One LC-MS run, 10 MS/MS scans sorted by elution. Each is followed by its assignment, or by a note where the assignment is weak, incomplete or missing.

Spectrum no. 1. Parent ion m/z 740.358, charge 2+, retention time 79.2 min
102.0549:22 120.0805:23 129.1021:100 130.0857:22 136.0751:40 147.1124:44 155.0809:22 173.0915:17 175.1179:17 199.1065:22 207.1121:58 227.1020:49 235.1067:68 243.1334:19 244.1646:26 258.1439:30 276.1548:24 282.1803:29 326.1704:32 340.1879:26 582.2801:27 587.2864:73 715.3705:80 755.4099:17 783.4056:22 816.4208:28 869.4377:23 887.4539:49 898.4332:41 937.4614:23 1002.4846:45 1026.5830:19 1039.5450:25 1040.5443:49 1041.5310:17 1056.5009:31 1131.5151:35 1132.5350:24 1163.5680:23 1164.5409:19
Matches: {"SFLEDATPARDEK selected as M+1": "almost certain, 99%"}
Modified residues: none
Elemental formula: C63H99N17O24
Fragment assignments:
- 102.0549: imm(E)
- 120.0805: imm(F)
- 129.1021: y1-18
- 130.0857: y1-17
- 147.1124: y1
- 207.1121: a2
- 235.1067: b2
- 258.1439: y2-18
- 276.1548: y2
- 715.3705: y6
- 816.4208: y7
- 869.4377: y8-18
- 887.4539: y8
- 1002.4846: y9
- 1131.5151: y10

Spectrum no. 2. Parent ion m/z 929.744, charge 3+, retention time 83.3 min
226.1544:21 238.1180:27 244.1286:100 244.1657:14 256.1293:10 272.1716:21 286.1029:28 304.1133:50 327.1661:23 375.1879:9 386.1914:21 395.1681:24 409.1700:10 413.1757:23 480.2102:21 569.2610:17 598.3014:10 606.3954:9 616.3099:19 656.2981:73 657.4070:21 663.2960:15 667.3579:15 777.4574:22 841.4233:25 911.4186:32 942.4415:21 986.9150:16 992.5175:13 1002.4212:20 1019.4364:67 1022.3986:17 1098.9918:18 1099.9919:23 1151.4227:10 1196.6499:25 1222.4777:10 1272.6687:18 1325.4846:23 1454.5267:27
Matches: {"TSDVSTPKPAVIHECAEEDDSENGEK": "highly likely, 90%"}
Modified residues: none
Elemental formula: C113H179N31O49S
Fragment assignments:
- 286.1029: b3-18
- 304.1133: b3
- 606.3954: PKPAVI internal
- 663.2960: y6
- 667.3579: b13(2+)
- 1022.3986: y9
- 1098.9918: y20(2+)
- 1151.4227: y10
- 1196.6499: b12
- 1222.4777: y11
- 1325.4846: y12
- 1454.5267: y13

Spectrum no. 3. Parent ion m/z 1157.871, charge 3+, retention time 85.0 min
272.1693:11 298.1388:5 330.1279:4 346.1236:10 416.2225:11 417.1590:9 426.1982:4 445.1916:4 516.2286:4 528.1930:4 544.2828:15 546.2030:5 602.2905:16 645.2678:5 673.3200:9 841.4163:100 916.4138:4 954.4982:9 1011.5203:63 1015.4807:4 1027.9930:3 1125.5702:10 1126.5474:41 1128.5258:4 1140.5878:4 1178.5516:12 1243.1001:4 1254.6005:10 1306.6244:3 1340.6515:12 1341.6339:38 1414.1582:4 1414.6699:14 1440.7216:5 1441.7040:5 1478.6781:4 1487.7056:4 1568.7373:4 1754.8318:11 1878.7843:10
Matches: {"VSEEAESQQQWDTAKGEQVSQN[+0.9840]GLPAEQGSPR": "almost certain, 98%"}
Modified residues: deamidation on N22
Elemental formula: C143H223N43O58
Fragment assignments:
- 272.1693: y2
- 298.1388: b3-18
- 330.1279: EEA internal
- 346.1236: SEE internal
- 416.2225: y4
- 417.1590: SEEA internal
- 426.1982: PAEQ internal
- 445.1916: b4
- 516.2286: b5
- 544.2828: y5
- 645.2678: b6
- 673.3200: y6
- 841.4163: y8
- 954.4982: y9
- 1011.5203: y10
- 1027.9930: y20(2+)
- 1126.5474: y11
- 1178.5516: y22(2+)
- 1254.6005: y12
- 1306.6244: y24(2+)
- 1341.6339: y13
- 1414.1582: y26(2+)
- 1414.6699: y26(2+) isotope
- 1440.7216: y14
- 1478.6781: y27(2+)
- 1568.7373: y15
- 1754.8318: y17

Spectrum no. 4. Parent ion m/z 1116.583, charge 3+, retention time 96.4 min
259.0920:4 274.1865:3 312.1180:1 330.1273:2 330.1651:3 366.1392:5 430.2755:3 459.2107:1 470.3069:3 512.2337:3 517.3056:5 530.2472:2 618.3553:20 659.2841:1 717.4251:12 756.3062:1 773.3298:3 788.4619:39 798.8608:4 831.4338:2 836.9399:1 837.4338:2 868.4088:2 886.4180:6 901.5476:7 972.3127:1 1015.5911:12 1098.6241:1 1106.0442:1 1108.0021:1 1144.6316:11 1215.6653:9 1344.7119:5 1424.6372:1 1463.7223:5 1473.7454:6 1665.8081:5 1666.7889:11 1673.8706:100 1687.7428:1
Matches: unassigned

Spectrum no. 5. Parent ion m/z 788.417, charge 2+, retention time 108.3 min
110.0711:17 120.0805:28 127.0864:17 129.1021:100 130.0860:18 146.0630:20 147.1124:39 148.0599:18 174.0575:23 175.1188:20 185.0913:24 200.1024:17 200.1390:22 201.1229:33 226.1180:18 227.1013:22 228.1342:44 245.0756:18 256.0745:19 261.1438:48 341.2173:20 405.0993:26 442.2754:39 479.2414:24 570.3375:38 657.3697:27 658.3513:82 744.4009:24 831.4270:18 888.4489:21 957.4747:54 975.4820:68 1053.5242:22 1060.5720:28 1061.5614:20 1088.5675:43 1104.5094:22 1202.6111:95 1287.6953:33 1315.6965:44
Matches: {"RLSNVSSSGSINLLE": "almost certain, 99%"}
Modified residues: none
Elemental formula: C65H114N20O25
Fragment assignments:
- 148.0599: y1
- 200.1390: IN-28 internal
- 201.1229: LS internal
- 228.1342: IN internal
- 261.1438: y2
- 341.2173: INL internal
- 479.2414: b10-18(2+)
- 570.3375: b5
- 657.3697: b6
- 658.3513: b13(2+)
- 744.4009: b7
- 831.4270: b8
- 888.4489: b9
- 957.4747: b10-18
- 975.4820: b10
- 1060.5720: a11
- 1088.5675: b11
- 1202.6111: b12
- 1287.6953: a13
- 1315.6965: b13

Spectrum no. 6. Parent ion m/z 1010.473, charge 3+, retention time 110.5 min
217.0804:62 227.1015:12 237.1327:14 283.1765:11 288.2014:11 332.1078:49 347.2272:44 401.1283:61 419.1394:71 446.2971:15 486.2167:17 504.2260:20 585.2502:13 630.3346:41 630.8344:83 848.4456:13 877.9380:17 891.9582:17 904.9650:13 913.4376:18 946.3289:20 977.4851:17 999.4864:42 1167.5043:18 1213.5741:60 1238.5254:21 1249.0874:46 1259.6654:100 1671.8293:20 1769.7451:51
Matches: {"SEDSIAGSGVEHSTPDAEPGKEESWVSIK selected as M+1": "highly likely, 90%"}
Modified residues: none
Elemental formula: C128H198N34O51
Fragment assignments:
- 217.0804: b2
- 227.1015: EP internal
- 283.1765: PGK internal
- 332.1078: b3
- 347.2272: y3
- 401.1283: b4-18
- 419.1394: b4
- 446.2971: y4
- 585.2502: b12(2+)
- 630.3346: y11(2+)
- 630.8344: y11(2+) isotope
- 848.4456: y7
- 877.9380: y16-18(2+)
- 977.4851: y8
- 1213.5741: y23(2+)
- 1238.5254: b13-18
- 1249.0874: y24(2+)
- 1259.6654: y11
- 1671.8293: y15
- 1769.7451: b18

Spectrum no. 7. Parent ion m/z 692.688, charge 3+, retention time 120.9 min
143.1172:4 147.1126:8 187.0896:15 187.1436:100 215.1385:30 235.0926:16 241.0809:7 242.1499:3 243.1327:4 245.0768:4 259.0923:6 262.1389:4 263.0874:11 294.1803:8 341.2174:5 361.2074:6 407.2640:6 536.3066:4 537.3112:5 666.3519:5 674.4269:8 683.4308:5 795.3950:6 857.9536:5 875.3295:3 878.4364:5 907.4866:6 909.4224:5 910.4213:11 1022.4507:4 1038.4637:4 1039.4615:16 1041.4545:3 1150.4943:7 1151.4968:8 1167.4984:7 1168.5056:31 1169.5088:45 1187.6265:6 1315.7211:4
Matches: {"MMVGN[+0.9840]NLKDTQLQQIVDK": "about even, 45%", "MMVGNN[+0.9840]LKDTQLQQIVDK": "about even, 40%"}
Fragment assignments (top candidate):
- 147.1126: y1
- 235.0926: a2
- 245.0768: b2-18
- 262.1389: y2
- 263.0874: b2
- 361.2074: y3
- 857.9536: y15(2+)
- 907.4866: y16(2+)
- 1187.6265: y10
- 1315.7211: y11

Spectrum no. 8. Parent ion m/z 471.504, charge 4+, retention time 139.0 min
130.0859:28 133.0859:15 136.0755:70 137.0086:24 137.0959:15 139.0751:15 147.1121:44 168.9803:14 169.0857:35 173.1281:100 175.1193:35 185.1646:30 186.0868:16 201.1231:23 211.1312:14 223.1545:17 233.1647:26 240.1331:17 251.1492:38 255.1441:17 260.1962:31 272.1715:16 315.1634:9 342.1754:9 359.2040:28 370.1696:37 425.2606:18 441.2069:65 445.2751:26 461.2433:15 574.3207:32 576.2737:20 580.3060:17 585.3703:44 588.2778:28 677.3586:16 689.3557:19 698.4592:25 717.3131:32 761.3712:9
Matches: {"HLSLEQKTEELEGQIK selected as M+1": "highly likely, 90%"}
Modified residues: none
Elemental formula: C81H136N22O29
Fragment assignments:
- 130.0859: y1-17
- 147.1121: y1
- 223.1545: a2
- 251.1492: b2
- 260.1962: y2
- 445.2751: y4
- 574.3207: y5
- 580.3060: b5

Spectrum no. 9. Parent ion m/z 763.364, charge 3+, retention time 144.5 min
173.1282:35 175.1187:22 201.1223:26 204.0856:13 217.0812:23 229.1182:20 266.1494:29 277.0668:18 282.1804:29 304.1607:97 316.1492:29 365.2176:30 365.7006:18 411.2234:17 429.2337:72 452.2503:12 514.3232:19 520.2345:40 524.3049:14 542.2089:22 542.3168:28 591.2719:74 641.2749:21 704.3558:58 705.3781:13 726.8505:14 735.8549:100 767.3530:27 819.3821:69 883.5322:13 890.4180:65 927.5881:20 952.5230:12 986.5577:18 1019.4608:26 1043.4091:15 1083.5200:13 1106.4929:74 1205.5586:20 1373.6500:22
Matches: unknown

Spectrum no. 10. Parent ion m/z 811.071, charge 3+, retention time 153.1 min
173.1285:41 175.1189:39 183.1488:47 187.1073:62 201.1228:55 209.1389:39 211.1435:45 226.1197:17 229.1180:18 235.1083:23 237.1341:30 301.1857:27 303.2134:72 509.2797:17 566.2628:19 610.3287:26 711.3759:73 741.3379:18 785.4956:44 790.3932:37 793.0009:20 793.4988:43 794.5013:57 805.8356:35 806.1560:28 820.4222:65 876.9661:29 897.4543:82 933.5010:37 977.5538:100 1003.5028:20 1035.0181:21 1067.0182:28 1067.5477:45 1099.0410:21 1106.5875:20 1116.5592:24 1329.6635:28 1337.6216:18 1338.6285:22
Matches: {"DVPLTQYQRDFGLWTTHAGPK selected as M+1": "about even, 45%", "DVPLTQYQ[+0.9840]RDFGLWTTHAGPK": "less likely, 25%", "DVPLTQ[+0.9840]YQRDFGLWTTHAGPK": "less likely, 20%"}
Fragment assignments (top candidate):
- 187.1073: a2
- 226.1197: AGP internal
- 301.1857: y3
- 509.2797: y5
- 610.3287: y6
- 711.3759: y7
- 897.4543: y8
- 1003.5028: y17(2+)
- 1067.5477: y10
- 1329.6635: y12

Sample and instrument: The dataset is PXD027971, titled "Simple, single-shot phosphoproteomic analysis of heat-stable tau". Species listed for the study: Macaca mulatta and Rattus norvegicus. Conditions of this sample: material: dorsolateral prefrontal cortex; time: 19.5 years of age; age group: aged, low tau phosphorylation; extract: heat-stable fraction, total lysate (unenriched). Proteolytic enzyme: trypsin. MS used: Q Exactive.